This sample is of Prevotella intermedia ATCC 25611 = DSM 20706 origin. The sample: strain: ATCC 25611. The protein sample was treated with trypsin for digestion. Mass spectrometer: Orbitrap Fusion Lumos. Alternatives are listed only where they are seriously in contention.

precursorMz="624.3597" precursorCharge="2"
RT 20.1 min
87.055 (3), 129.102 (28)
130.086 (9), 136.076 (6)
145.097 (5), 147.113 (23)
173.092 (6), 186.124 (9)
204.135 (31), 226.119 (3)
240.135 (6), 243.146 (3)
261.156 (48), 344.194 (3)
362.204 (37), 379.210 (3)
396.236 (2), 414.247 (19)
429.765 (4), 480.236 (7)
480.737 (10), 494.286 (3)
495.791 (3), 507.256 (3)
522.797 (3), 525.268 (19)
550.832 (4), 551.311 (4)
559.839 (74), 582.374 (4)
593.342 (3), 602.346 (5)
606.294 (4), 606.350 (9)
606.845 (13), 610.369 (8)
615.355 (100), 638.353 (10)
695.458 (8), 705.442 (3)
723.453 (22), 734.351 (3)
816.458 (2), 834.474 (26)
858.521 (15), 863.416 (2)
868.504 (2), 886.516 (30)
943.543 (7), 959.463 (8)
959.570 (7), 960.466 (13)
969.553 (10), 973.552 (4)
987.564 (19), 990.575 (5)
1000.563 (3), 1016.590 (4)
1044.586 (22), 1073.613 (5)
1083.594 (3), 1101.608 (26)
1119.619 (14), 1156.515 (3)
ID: EKRPVLYTGGK
Match confidence: confident, 99%
Elemental formula: C56H94N16O16; Monoisotopic mass: 1246.7034 Da; Error: +1.2 ppm; Explained intensity: 85%; Backbone bonds with an ion: 9 of 10
Fragment assignments:
129.10 → y1-H2O
130.09 → y1-NH3
136.08 → Imm-Y
147.11 → y1
186.12 → y2-H2O
204.14 → y2
240.14 → b2-H2O
243.15 → y3-H2O
261.16 → y3
344.19 → y4-H2O
362.20 → y4
396.24 → b3-H2O
414.25 → b3
494.29 → b8^2
495.79 → y9^2
507.26 → y5-H2O
522.80 → b9^2
525.27 → y5
550.83 → y10-H2O^2
551.31 → b10^2
559.84 → y10^2
582.37 → a5
593.34 → b5-NH3
610.37 → b5
615.36 → parent-H2O^2
638.35 → y6
695.46 → a6
705.44 → b6-H2O
723.45 → b6
816.46 → y8-H2O
834.47 → y8
858.52 → a7
868.50 → b7-H2O
886.52 → b7
959.57 → a8
969.55 → b8-H2O
973.55 → y9-NH3
987.56 → b8
990.58 → y9
1016.59 → a9
1044.59 → b9
1073.61 → a10
1083.59 → b10-H2O
1101.61 → b10